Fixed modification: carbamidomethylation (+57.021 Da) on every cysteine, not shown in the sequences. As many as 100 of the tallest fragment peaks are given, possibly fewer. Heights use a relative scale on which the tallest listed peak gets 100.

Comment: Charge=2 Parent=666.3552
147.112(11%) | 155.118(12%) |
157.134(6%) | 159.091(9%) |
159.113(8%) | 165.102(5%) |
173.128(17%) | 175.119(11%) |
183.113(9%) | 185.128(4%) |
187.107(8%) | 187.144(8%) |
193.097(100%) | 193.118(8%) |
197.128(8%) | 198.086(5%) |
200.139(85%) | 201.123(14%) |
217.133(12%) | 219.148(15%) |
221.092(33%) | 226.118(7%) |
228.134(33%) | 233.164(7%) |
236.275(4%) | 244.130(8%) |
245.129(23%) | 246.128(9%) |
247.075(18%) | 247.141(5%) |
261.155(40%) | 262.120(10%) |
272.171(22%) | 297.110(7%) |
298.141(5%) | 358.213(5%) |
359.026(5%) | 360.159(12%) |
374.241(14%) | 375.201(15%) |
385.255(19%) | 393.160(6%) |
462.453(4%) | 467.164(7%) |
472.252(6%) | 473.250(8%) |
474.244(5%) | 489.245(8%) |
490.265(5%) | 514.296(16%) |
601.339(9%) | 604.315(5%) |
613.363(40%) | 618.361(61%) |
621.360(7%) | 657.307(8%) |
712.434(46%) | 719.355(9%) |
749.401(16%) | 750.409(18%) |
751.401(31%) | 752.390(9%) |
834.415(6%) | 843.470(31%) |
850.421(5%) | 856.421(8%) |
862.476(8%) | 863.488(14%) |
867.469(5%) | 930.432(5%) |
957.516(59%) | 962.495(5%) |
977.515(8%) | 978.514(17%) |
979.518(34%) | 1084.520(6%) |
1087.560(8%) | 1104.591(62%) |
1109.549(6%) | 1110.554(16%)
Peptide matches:
- NLFNMVVEIPR: 0.99
Mods: none; Chemical formula: C60H98N16O16S; Calculated mass: 1330.7067 Da; Precursor mass error: -8.2 ppm; Backbone bonds with an ion: 9 of 10; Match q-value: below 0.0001; Source protein: inorganic diphosphatase (LOC100756805, A0A8C2M1F1); Protein's organism: Cricetulus griseus; Measured neutral mass: 1330.696 Da; Order taken from the database: N1-L2
What each peak is: {"y1": 175.119, "y2": 272.171, "y3": 385.255, "y4": 514.296, "y5": 613.363, "y6": 712.434, "y7": 843.470, "y8": 957.516, "y9": 1104.591, "b2": 228.134, "b3": 375.201, "b4": 489.245, "b6": 719.355, "y9-17": 1087.560, "b8-17": 930.432, "a2": 200.139, "internal FNM": 393.160}
Another precursor seems to contribute: GYMDLMPFINK/2 at m/z 664.82, with y1 147.112, b2 221.092, y2 261.155, y3 374.241, y5 618.361, y6 749.401, y8 977.515

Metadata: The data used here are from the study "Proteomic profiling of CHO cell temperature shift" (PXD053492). The sample comes from Cricetulus griseus. The sample: strain: CHO-K1 (monoclonal antibody producing); material: cells; medium: SFM-II; treatment: 37 °C (no shift). Peptides were generated by digestion with trypsin. Tandem mass spectra were obtained on Orbitrap Eclipse by means of HCD fragmentation.